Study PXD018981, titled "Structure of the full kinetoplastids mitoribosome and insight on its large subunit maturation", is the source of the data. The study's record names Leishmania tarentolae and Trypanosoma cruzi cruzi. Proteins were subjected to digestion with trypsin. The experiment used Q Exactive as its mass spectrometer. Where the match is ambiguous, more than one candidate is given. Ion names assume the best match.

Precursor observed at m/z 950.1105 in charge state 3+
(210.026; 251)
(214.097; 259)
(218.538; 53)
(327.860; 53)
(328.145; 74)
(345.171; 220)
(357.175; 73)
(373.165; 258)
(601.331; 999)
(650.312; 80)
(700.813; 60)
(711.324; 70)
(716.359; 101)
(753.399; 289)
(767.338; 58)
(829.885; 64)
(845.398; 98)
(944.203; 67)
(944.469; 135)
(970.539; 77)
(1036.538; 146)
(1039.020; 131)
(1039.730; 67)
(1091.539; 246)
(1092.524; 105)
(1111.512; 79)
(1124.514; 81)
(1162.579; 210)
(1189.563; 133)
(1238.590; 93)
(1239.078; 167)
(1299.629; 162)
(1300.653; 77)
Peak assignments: a2 = 345.171, b2 = 373.165, y5 = 601.331, y11 2+ = 650.312, b11 2+ = 711.324, y6 = 716.359, y7 = 845.398, y8 = 944.469, y9 = 1091.539, b18 2+ = 1124.514, y10 = 1162.579, y21 2+ = 1238.590, y11 = 1299.629
Sequence: WWVNADHEFVHQHAFVEDPEVTR
Match confidence: 0.90
Formula: C131H178N36O37
Bond coverage: 9 of 22